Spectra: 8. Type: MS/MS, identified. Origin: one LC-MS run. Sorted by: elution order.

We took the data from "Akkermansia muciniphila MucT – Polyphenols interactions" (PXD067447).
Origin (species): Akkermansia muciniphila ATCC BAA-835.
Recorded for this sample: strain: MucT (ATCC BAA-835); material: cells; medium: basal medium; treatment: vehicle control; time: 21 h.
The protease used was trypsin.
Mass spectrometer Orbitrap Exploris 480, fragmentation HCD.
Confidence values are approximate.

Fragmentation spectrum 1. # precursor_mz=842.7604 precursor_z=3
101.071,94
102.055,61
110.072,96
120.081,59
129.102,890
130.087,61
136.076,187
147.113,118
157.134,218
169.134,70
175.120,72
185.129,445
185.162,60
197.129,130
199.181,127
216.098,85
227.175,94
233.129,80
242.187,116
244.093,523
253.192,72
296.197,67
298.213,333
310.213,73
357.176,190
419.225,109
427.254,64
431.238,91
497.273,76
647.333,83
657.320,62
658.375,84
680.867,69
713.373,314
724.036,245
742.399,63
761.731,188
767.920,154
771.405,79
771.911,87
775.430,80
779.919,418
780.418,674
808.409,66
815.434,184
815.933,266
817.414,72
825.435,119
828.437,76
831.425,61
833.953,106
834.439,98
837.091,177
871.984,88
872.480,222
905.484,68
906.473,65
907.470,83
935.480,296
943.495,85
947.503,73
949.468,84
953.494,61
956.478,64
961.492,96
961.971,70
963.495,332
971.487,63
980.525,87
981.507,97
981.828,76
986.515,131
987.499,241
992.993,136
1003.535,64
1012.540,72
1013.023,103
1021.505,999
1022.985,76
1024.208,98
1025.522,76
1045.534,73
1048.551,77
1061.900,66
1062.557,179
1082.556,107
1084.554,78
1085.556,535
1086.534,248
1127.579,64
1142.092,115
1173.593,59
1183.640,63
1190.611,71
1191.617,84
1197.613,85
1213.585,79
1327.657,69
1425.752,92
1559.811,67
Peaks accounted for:
y1 +R 175.120
y4 +AQG 431.238
y8 872.480
y14++ 767.920
y15++ +D 825.435
y17++ +GY 935.480
y18++ +D 992.993
y19++ +G 1021.505
y20++ +K 1085.556
y20+++ 724.036
y21++ +I 1142.092
y21+++ 761.731
b2 +NE 244.093
b3 +I 357.176
b6 +KGD 657.320
y22-H2O++ 1197.613
a2 216.098
precursor-NH3+++ 837.091
immonium Q 101.071
immonium E 102.055
immonium Y 136.076
Top candidate: NEIKGDGYDLSYVTVAVRDAQGR
P(correct): 0.90
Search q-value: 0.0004 | Protein: Glycoside hydrolase family 2 sugar binding (Amuc_0290, B2UMS6) | Location: 880-902 | Observed mass: 2525.259 Da
Looks chimeric with: IALIEYKDGEKSYILAPTGLQVGMKVESGQK [z=4] - y1 147.113, b2 185.129, b3 298.213, y4 419.225, y7 775.430, y8 906.473, y9 963.495

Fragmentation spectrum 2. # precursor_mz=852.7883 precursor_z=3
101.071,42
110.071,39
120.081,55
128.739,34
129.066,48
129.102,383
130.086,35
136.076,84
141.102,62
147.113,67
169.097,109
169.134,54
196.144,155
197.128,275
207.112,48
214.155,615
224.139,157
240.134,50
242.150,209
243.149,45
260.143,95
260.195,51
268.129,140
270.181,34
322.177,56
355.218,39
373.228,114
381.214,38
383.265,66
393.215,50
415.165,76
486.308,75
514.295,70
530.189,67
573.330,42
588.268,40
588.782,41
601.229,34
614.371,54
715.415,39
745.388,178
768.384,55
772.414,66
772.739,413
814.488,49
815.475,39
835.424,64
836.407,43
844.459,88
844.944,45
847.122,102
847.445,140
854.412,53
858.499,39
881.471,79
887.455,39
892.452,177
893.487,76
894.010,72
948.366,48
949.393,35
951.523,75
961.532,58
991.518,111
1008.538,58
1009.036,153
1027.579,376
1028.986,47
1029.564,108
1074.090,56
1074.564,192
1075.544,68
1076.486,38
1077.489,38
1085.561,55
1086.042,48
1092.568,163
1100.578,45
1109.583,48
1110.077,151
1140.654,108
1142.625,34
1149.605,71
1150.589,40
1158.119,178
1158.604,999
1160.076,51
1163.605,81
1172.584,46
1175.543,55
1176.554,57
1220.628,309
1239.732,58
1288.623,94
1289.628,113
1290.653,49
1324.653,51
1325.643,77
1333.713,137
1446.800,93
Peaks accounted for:
y1 +K 147.113
y2 +L 260.195
y9 1027.579
y9++ 514.295
y10 +L 1140.654
y11 +V 1239.732
y18++ 1008.538
y20++ +AM 1109.583
b2 +QL 242.150
y1-H2O 129.102
y1-NH3 130.086
y20-H2O++ 1100.578
b2-H2O 224.139
b3-NH3 322.177
b4-NH3 393.215
b20-H2O++ 1075.544
a1 101.071
a2 214.155
internal PAMD 415.165
internal PAMDD 530.189
internal PAMDDA 601.229
immonium F 120.081
Top candidate: QLPAMDDAFAEKVLPGKNLEELK
P(correct): 0.90
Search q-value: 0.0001 | Protein: Trigger factor (tig, B2UQZ3) | Location: 253-275 | Observed mass: 2555.343 Da
Looks chimeric with: MKLLGATVFPIESGSR [z=2] - b2 260.143, b3 373.228, b4 486.308, b6 614.371, b7 715.415, y7 745.388, b8 814.488, y8 892.452, y9 991.518, y10 1092.568, y11 1163.605, y12 1220.628, y13 1333.713, y14 1446.800

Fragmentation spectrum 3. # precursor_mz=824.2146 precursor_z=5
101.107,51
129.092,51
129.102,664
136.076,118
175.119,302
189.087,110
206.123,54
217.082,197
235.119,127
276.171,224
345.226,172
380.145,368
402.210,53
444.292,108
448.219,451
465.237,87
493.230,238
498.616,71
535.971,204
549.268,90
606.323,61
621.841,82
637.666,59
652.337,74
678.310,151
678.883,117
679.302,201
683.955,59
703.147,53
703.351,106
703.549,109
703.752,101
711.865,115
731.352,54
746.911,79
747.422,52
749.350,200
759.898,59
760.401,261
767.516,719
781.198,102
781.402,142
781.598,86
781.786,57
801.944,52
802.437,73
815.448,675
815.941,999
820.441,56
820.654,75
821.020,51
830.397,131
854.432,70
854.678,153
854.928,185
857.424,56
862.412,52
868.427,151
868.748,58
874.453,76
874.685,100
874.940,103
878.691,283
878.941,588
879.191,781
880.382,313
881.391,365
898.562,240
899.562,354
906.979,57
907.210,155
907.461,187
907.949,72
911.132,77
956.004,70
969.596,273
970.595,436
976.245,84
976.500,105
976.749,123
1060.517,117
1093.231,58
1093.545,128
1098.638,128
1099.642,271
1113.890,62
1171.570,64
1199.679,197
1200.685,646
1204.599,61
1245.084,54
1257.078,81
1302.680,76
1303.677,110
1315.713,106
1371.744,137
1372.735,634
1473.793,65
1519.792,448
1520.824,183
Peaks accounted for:
y1 +R 175.119
y10++ 621.841
y12++ +HL 746.911
y13+++ +I 535.971
y16++ +CSD 956.004
y16+++ 637.666
y21++ 1245.084
y21+++ 830.397
y28+++ 1093.231
b2 +SE 217.082
b3 +Y 380.145
b4 +I 493.230
b5 +L 606.323
b16++ 907.461
b10-H2O 1093.545
a2 189.087
a4 465.237
immonium K 101.107
immonium Y 136.076
Top candidate: SEYILPHVDGYLKLGQDYDCSDIHLAVNSRPTWRR
P(correct): 0.90
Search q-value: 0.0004 | Protein: Twitching motility protein (Amuc_0165, B2ULW5) | Location: 2-36 | Observed mass: 4116.037 Da

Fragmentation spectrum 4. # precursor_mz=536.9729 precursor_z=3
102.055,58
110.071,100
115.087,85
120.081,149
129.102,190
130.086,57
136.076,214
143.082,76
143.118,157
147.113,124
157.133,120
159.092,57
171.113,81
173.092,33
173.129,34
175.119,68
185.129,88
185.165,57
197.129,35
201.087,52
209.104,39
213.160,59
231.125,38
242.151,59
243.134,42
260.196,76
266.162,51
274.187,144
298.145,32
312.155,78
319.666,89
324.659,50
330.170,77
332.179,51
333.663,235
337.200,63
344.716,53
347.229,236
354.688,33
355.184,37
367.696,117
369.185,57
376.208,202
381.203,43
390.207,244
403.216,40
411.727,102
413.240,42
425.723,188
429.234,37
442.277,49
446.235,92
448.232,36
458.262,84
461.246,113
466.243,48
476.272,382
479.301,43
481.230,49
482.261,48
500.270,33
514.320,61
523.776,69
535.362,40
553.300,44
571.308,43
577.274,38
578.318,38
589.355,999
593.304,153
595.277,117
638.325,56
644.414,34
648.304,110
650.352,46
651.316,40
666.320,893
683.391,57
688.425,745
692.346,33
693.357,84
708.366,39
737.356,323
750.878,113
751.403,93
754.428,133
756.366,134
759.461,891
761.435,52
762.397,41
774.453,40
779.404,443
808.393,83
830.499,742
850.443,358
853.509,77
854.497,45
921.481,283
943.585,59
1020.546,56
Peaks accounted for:
y1 +K 147.113
y2 +I 260.196
y3 +S 347.229
y4 +E 476.272
y5 +L 589.355
y6 +V 688.425
y6++ 344.716
y7 +A 759.461
y8 +A 830.499
y9 +L 943.585
b2 +KH 266.162
b3 +A 337.200
b4 +E 466.243
b5 +E 595.277
b5++ 298.145
b6 +A 666.320
b6++ 333.663
b7 +L 779.404
b7++ 390.207
b8 +A 850.443
b8++ 425.723
b9 +A 921.481
b9++ 461.246
b10 +V 1020.546
y1-H2O 129.102
y1-NH3 130.086
y4-H2O 458.262
b4-H2O 448.232
b5-H2O 577.274
b6-H2O 648.304
b6-H2O++ 324.659
b7-H2O++ 381.203
a6 638.325
internal AA-CO 115.087
internal AA 143.082
internal AV-CO 143.118
internal AL-CO 157.133
internal AV 171.113
internal AE-CO 173.092
internal AL 185.129
internal VL-CO 185.165
internal AE 201.087
internal HA 209.104
internal VL 213.160
internal AAV 242.151
internal LE 243.134
internal AVLE 413.240
internal VLES 429.234
immonium E 102.055
immonium H 110.071
Top candidate: KHAEEALAAVLESIK
P(correct): 0.99
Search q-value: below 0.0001 | Protein: Histone family protein DNA-binding protein (Amuc_1896, B2UNJ4) | Location: 21-35 | Observed mass: 1607.897 Da

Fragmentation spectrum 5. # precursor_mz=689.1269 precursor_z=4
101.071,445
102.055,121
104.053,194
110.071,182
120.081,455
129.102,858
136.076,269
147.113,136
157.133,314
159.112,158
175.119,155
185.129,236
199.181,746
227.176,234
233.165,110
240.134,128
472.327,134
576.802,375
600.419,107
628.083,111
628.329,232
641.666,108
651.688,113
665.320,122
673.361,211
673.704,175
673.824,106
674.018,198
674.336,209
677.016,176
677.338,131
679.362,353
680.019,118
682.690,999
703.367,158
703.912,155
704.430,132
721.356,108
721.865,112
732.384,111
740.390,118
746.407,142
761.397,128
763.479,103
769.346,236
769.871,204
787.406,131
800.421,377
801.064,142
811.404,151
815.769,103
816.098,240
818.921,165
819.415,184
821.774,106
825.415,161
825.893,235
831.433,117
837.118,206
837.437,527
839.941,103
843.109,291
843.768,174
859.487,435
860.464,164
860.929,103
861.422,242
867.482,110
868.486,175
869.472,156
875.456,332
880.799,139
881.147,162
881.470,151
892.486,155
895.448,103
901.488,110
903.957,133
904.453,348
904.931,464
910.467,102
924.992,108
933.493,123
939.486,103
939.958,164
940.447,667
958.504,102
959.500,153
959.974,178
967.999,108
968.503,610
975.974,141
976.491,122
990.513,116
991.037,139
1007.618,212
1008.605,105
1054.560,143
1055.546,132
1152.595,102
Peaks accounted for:
y1 +R 175.119
y4 +LLA 472.327
y5 +K 600.419
y6 +Y 763.479
y8 +ML 1007.618
y14++ 859.487
y16++ +DM[+15.9949] 990.513
y17++ +K 1054.560
y17+++ 703.367
y19+++ +YQ 800.421
y20+++ +Q 843.109
y21+++ +L 880.799
b2 +LL 227.176
b18+++ 761.397
b21+++ +LLA 860.464
a2 199.181
immonium Q 101.071
immonium E 102.055
immonium M 104.053
immonium Y 136.076
Top candidate: LLQYQKDM[+15.9949]PEENIKMLYKLLAR
P(correct): 0.95
Other candidates: LLQYQKDMPEENIKM[+15.9949]LYKLLAR (0.05)
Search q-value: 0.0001 | Protein: Uncharacterized protein (Amuc_0126, B2ULS6) | Location: 532-553 | Observed mass: 2752.478 Da

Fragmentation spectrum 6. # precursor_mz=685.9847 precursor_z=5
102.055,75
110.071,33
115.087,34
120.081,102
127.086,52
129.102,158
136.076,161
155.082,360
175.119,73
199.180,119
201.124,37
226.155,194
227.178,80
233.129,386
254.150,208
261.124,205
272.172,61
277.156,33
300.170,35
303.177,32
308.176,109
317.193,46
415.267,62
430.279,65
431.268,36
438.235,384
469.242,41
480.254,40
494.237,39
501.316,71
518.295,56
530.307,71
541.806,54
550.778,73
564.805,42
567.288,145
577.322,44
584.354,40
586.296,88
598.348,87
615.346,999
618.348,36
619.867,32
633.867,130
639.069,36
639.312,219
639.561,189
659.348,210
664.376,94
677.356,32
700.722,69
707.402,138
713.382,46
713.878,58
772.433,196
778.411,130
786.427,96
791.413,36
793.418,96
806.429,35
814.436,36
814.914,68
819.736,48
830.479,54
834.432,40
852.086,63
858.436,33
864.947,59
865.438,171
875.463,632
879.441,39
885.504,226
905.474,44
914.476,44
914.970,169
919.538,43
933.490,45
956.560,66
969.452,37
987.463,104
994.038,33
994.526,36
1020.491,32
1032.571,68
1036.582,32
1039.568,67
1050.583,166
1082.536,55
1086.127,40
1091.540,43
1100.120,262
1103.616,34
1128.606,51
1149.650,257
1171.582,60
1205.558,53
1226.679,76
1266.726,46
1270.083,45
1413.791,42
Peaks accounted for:
y6 518.295
y7 +P 615.346
y7++ 308.176
y8 +Y 778.411
y9 +P 875.463
y9++ 438.235
y12 +PGV 1128.606
y12++ 564.805
b4 415.267
b8 919.538
b9++ +Y 541.806
b10++ +L 598.348
b11 +A 1266.726
b11++ 633.867
b12 +F 1413.791
b12++ 707.402
b18++ 994.038
b19++ +L 1050.583
b19+++ 700.722
b20++ +V 1100.120
b21++ +V 1149.650
b23++ +PG 1226.679
y1-H2O 129.102
y9-NH3 858.436
internal PG-CO 127.086
internal PG 155.082
internal KP 226.155
internal PY-CO 233.129
internal VPG 254.150
internal PY 261.124
internal LY 277.156
internal PSGGGL 469.242
immonium H 110.071
immonium F 120.081
immonium Y 136.076
Top candidate: KTGKPFFLYLAFPAPHGNLVVPGVPYPSGGGLK
P(correct): 0.99
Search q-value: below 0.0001 | Protein: Sulfatase (Amuc_0451, B2UNH7) | Location: 238-270 | Observed mass: 3424.887 Da
Looks chimeric with: AAEVQNNQDNHHHLPLFESIDEVEYAIAAR [z=5] - y1 175.119, y3 317.193, y4 430.279, y5 501.316, y6 664.376, y7 793.418

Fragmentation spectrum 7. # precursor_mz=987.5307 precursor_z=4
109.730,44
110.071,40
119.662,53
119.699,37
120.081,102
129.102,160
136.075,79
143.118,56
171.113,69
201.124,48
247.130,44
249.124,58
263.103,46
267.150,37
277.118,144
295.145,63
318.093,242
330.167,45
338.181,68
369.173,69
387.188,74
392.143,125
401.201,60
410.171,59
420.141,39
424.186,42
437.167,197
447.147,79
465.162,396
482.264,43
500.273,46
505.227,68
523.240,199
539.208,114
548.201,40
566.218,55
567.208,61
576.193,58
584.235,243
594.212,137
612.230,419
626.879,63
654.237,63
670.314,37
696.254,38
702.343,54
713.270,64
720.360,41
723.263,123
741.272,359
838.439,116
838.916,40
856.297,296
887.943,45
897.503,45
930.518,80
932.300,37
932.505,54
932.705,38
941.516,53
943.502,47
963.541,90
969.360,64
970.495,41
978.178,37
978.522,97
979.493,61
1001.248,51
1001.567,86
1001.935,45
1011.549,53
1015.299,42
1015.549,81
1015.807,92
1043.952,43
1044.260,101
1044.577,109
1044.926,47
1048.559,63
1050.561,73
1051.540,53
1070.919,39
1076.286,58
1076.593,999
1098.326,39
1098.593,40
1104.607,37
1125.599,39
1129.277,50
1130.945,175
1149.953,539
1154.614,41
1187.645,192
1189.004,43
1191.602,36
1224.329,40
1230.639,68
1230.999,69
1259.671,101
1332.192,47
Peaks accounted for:
y20++ 1050.561
y25++ 1332.192
y27+++ +LR 978.178
y30+++ +PVV 1076.593
y31+++ +Y 1130.945
y32+++ +G 1149.953
y33+++ +L 1187.645
y34+++ +E 1230.639
y35+++ +S 1259.671
b2 +VA 171.113
b4 +SE 387.188
b5 +L 500.273
b7 +GY 720.360
b10 +PVV 1015.549
b4-H2O 369.173
b5-H2O 482.264
b7-H2O 702.343
b21-H2O++ 1051.540
a2 143.118
internal SEL 330.167
internal ASEL 401.201
immonium Y 136.075
Top candidate: VASELGYPVVLRPAYTMGGTGGGIVYNVEELRQVVPR
P(correct): 0.90
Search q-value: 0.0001 | Protein: Carbamoyl phosphate synthase large chain (carB, B2UPH5) | Location: 158-194 | Observed mass: 3946.094 Da

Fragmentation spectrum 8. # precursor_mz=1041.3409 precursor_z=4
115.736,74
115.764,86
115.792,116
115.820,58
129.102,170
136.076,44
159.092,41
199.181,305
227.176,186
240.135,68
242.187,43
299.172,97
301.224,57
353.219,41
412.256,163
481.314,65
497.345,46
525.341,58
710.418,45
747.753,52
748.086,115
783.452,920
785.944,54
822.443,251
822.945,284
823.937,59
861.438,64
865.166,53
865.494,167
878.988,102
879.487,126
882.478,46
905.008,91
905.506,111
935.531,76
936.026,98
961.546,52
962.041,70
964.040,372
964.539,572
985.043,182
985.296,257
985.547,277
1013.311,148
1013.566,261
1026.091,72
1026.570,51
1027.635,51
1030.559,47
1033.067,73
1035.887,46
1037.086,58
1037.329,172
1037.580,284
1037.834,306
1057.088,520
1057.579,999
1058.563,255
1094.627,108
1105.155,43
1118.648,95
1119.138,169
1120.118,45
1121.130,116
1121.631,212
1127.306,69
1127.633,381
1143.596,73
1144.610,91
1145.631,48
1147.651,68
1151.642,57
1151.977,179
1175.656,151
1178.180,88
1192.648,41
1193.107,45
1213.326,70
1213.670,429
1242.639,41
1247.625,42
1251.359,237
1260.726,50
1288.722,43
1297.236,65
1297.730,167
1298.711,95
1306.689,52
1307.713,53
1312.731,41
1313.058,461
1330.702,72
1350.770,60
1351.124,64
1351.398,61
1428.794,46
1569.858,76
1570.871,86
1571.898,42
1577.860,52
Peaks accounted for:
y7 783.452
y15++ 822.443
y16++ +L 878.988
y17++ +I 935.531
y18++ +G 964.040
y19++ +W 1057.088
y20++ +K 1121.130
y20+++ 747.753
y24++ 1297.236
y24+++ 865.166
y32+++ 1151.642
y34+++ +NA 1213.326
y37+++ +GQL 1312.731
b2 +IL 227.176
b4 +GQ 412.256
b5 +L 525.341
b7 +NA 710.418
b9 +GD 882.478
b12 +LFR 1298.711
b15 +GLT 1569.858
b18++ +PAA 905.008
b19++ +L 961.546
b21++ +KW 1118.648
b32+++ 1127.306
b37+++ 1297.730
y24-NH3++ 1288.722
a2 199.181
a5 497.345
precursor-NH3++++ 1037.086
internal PAA 240.135
internal LGQ 299.172
internal PAAL 353.219
internal PAALK 481.314
immonium W 159.092
y20+++ 13C 748.086
y15++ 13C 822.945
y16++ 13C 879.487
b18++ 13C 905.506
y17++ 13C 936.026
b19++ 13C 962.041
y18++ 13C 964.539
precursor-NH3++++ 13C 1037.329
precursor-NH3++++ 13C2 1037.580
precursor-NH3++++ 13C3 1037.834
y20++ 13C 1121.631
y32+++ 13C 1151.977
b15 13C 1570.871
Top candidate: ILGQLNAGDLFRGLTPAALKWGILPAGHRINDPAPVFPR
P(correct): 0.90
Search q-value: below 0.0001 | Protein: Methionine--tRNA ligase (Amuc_2103, B2UPN4) | Location: 490-528 | Observed mass: 4161.334 Da